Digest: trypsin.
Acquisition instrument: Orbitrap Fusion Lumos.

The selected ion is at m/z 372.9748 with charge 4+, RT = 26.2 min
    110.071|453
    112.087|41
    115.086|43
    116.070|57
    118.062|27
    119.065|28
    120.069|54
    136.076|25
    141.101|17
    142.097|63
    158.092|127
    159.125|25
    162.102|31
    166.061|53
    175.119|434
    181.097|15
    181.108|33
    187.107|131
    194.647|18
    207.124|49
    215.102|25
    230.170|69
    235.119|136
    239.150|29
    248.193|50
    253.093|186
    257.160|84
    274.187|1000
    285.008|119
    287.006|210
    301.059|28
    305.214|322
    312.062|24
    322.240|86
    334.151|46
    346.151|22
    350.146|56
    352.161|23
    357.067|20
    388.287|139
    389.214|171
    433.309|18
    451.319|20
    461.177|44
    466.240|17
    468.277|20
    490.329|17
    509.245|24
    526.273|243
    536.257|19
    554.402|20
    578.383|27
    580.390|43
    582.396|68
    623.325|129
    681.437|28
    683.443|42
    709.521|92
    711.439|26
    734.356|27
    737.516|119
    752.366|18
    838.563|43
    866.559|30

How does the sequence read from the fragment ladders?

The precursor at m/z 372.9748, charge 4+, has a neutral mass of 1487.870 Da.

y ladder from the C-terminus, baseline water + proton = 19.018:
y1 175.119: +156.101 = R
y2 274.187: +99.068 = V
y3 389.214: +115.027 = D
y4 526.273: +137.059 = H
y5 623.325: +97.052 = P
y6 752.366: +129.041 = E
From the end of the y ladder to the whole peptide (MH+): 736.51 = K(+304.21) with the terminal +304.21

b-ion ladder, read starting at the N-terminus, from a single proton (1.007):
b1 737.516: +736.509 = K(+304.21) with the terminal +304.21
b2 866.559: +129.043 = E

The peptide in the match is (+304.21)-K(+304.21)EPHDVR, at 1487.871 Da by calculation.

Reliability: high, 99%
Matched peaks: y2 274.187 | imm H 110.071 | y1 175.119 | whole tag 305.214 | y4 526.273 | internal HD 253.093 | y3 389.214 | internal PH 235.119 | internal DV-CO 187.107 | y5 623.325 | y1-NH3 158.092 | b1 737.516 | a1 709.521 | y2-NH3 257.160 | internal PHD 350.146 | internal PH-CO 207.124 | a2 838.563 | imm R-NH3 112.087 | b2 866.559 | y6-H2O 734.356 | internal DV 215.102 | y4-NH3 509.245 | internal HDV 352.161 | y6 752.366